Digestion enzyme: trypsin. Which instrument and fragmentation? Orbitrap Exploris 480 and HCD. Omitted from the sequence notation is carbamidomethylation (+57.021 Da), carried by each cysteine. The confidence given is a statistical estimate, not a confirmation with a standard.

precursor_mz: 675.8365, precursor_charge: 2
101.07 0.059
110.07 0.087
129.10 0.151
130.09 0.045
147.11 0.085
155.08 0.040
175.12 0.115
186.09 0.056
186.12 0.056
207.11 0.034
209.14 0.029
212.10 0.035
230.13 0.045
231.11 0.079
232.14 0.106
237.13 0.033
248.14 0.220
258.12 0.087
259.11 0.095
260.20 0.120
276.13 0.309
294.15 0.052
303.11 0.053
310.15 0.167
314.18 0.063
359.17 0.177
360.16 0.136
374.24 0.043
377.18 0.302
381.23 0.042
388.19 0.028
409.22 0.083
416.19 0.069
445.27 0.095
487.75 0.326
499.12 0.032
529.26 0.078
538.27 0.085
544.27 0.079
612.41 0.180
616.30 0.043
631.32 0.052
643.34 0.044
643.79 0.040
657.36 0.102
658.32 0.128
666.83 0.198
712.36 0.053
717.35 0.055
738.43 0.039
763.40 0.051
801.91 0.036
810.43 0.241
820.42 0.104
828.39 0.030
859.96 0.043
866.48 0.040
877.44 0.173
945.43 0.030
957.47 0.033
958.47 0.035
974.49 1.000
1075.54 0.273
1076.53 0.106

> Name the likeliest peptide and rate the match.
QFTPGGSSSNQLK 0.99

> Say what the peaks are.
974.49 y10, 487.75 y10++, 276.13 b2, 377.18 b3, 1075.54 y11, 248.14 a2, 666.83 prec-H2O++, 359.17 b3-H2O, 877.44 y9, 129.10 y1-H2O, 360.16 b3-NH3, 260.20 y2, 820.42 y8, 259.11 b2-NH3, 258.12 b2-H2O, 538.27 y11++, 147.11 y1, 529.26 y11-H2O++, 101.07 a1, 763.40 y7, 130.09 y1-NH3, 155.08 internal PG, 958.47 y10-NH3 M+1, 212.10 internal PGG, 957.47 y10-NH3
Apparently also in the isolation window: ATHVPVGEDQKQHLELAR (3+), giving 175.12 y1, 310.15 b3, 409.22 b4, 738.43 y6, 866.48 y7